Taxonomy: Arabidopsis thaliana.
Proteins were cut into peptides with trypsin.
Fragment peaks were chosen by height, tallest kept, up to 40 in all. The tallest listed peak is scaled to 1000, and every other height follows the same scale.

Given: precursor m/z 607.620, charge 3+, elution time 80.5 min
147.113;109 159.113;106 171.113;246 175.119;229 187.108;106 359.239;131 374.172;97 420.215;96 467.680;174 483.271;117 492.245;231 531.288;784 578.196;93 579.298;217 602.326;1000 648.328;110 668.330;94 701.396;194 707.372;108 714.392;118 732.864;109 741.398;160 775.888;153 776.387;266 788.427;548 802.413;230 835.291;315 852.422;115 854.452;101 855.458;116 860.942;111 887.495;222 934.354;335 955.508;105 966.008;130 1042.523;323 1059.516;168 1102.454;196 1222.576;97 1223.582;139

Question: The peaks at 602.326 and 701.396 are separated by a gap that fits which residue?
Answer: The peaks are 99.070 apart, matching valine (V) with residue mass 99.068.

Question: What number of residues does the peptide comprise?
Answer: The peptide has 18 residues.

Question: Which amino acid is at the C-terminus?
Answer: R, arginine.

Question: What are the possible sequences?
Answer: SSDQC(cam)AEGVVSVAGDALR (0.99)

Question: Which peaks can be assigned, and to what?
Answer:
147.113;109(?) 159.113;106(int VS-CO) 171.113;246(int VA) 175.119;229(y1) 187.108;106(int VS) 359.239;131(y3) 374.172;97(?) 420.215;96(?) 467.680;174(?) 483.271;117(?) 492.245;231(?) 531.288;784(y5) 578.196;93(b5) 579.298;217(?) 602.326;1000(y6) 648.328;110(?) 668.330;94(?) 701.396;194(y7) 707.372;108(?) 714.392;118(?) 732.864;109(?) 741.398;160(?) 775.888;153(?) 776.387;266(?) 788.427;548(y8) 802.413;230(?) 835.291;315(b8) 852.422;115(?) 854.452;101(?) 855.458;116(?) 860.942;111(?) 887.495;222(y9) 934.354;335(b9) 955.508;105(?) 966.008;130(?) 1042.523;323(?) 1059.516;168(?) 1102.454;196(b11-H2O) 1222.576;97(?) 1223.582;139(?)